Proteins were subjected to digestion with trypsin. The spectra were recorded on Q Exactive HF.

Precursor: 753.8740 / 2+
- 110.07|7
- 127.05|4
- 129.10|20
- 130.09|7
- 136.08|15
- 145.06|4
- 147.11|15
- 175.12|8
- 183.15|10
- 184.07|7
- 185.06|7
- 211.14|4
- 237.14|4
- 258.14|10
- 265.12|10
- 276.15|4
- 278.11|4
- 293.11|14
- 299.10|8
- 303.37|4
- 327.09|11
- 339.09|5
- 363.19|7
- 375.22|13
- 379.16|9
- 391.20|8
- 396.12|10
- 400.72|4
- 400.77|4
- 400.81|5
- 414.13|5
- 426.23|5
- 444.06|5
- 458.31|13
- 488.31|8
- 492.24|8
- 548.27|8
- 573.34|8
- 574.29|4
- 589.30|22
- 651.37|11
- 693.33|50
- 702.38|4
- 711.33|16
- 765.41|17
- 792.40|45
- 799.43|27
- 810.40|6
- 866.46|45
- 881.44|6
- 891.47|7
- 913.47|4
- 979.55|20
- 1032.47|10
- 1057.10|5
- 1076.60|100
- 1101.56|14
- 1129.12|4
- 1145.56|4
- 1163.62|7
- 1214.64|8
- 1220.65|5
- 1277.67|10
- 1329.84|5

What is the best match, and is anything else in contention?
DNGGSPITNYIVEK (99%)

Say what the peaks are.
y9 1076.60; y7 866.46; internal PITNY 589.30; y8 979.55; y1-H2O 129.10; y6 765.41; immonium Y 136.08; y1 147.11; y3 375.22; b4-NH3 327.09; y5 651.37; y2-H2O 258.14; y12 1277.67; internal TNY 379.16; y4 488.31; internal ITNY 492.24; internal NYI 391.20; y1-NH3 130.09; y10 1163.62; b5-NH3 414.13; internal PITN 426.23; y11 1220.65; internal PITNYI 702.38; y2 276.15

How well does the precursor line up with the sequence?
Theoretical m/z = 753.8754, thus error = -1.8 ppm.

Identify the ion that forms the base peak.
At m/z 1076.60: y9, corresponding to the last 9 residues (PITNYIVEK), charge 1+.

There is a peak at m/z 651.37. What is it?
Peak at m/z 651.37, assigned y5: the last 5 residues (YIVEK), charge 1+.